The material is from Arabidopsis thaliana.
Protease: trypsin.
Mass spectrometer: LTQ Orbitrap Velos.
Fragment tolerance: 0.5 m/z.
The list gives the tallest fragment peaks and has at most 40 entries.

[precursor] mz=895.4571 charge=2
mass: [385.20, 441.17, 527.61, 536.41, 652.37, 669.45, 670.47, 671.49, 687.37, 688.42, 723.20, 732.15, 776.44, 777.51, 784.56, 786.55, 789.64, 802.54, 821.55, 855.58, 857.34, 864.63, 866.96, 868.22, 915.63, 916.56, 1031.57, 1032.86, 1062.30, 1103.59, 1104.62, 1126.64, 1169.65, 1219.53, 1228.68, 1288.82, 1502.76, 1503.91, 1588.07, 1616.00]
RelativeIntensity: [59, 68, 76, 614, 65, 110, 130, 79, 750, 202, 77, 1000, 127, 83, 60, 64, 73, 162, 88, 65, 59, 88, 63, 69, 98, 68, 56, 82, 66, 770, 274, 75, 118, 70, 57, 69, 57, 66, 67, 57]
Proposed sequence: (-17.03)-QTDLYDRIDQASLLR
Confidence in the match: 0.99
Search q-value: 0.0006
Measured neutral mass: 1788.900 Da
Order not shown by the fragments: Q1-T2, Y5-D6, Q10-L13
Fragment ions:
441.17 → b(4)+
527.61 → y(9)-H2O++
536.41 → y(9)++
669.45 → y(6)-H2O+
670.47 → y(6)-NH3+
687.37 → y(6)+
688.42 → y(6)+ isotope
723.20 → y(12)-H2O++
732.15 → y(12)++
784.56 → y(7)-H2O+
789.64 → y(13)++
802.54 → y(7)+
857.34 → b(7)-H2O+
915.63 → y(8)+
916.56 → y(8)+ isotope
1103.59 → b(9)+
1104.62 → b(9)+ isotope
1169.65 → y(10)-NH3+
1502.76 → b(13)+
1503.91 → b(13)+ isotope
1616.00 → b(14)+